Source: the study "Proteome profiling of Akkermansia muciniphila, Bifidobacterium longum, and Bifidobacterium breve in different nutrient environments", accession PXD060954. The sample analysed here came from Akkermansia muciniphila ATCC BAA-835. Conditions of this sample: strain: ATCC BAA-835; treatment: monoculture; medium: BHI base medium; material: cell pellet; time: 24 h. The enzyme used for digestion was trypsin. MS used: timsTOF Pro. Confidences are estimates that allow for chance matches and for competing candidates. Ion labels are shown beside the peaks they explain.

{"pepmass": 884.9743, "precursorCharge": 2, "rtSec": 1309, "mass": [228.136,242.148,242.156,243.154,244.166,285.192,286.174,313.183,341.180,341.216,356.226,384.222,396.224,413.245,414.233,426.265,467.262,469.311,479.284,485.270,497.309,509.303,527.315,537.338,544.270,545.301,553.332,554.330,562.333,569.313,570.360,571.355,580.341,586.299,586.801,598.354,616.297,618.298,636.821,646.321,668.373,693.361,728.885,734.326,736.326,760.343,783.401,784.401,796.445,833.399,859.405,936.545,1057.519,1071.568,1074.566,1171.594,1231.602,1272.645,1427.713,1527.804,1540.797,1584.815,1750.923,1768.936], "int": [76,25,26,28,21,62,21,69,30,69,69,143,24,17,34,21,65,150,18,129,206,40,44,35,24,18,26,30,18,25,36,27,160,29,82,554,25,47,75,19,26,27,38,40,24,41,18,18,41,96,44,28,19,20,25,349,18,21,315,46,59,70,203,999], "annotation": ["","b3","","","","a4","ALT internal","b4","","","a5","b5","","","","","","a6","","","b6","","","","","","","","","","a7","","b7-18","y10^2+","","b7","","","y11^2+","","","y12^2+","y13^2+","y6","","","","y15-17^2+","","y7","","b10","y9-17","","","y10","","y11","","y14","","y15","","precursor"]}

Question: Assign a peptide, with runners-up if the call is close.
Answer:
#1 ALGAALTPQIVDSLEDR (confidence 0.99)
Further peaks fit a co-eluting peptide: LNIPVC(cam)VLVDTNADPK [z=2] - 244.17 -> y2, 341.22 -> b3, 537.34 -> b5, 544.27 -> y5, 760.34 -> y7, 1071.57 -> y10, 1427.71 -> y13, 1540.80 -> y14